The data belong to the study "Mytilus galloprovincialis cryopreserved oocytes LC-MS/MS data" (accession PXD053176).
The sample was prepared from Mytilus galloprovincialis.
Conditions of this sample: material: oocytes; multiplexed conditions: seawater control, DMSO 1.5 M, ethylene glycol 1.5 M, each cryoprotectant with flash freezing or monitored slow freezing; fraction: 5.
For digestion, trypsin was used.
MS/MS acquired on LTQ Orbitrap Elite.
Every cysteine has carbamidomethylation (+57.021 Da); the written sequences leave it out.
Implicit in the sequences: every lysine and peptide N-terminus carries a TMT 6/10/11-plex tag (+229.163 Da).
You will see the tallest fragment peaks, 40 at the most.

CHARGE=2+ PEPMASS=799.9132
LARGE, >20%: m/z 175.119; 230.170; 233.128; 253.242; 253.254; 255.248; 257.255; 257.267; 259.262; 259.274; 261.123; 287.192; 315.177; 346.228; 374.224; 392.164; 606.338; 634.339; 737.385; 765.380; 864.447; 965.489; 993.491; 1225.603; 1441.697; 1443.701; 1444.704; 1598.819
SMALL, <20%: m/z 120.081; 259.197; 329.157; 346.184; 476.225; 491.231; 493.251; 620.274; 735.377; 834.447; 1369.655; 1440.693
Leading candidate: GSPYMVEIFGGGR, high
Calculated monoisotopic mass: 1597.8126 Da
Matched intensity: 55%
Bonds covered: 9 of 12
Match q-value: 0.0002
Protein match: Filamin (MGAL_10B000650, A0A8B6DL76)
Neutral mass: 1597.812 Da
Order not shown by the fragments: P3-Y4
Peak assignments: 175.119 y1 | 346.184 y4 | 493.251 y5 | 606.338 y6 | 735.377 y7 | 834.447 y8 | 965.489 y9 | 1225.603 y11 | 287.192 b1 | 374.224 b2 | 634.339 b4 | 765.380 b5 | 864.447 b6 | 993.491 b7 | 329.157 y4-NH3 | 476.225 y5-NH3 | 259.197 a1 | 346.228 a2 | 737.385 a5 | 1598.819 precursor | 233.128 internal PY-CO | 261.123 internal PY | 392.164 internal PYM | 491.231 internal PYMV | 620.274 internal PYMVE | 120.081 immonium F | 230.170 intact tag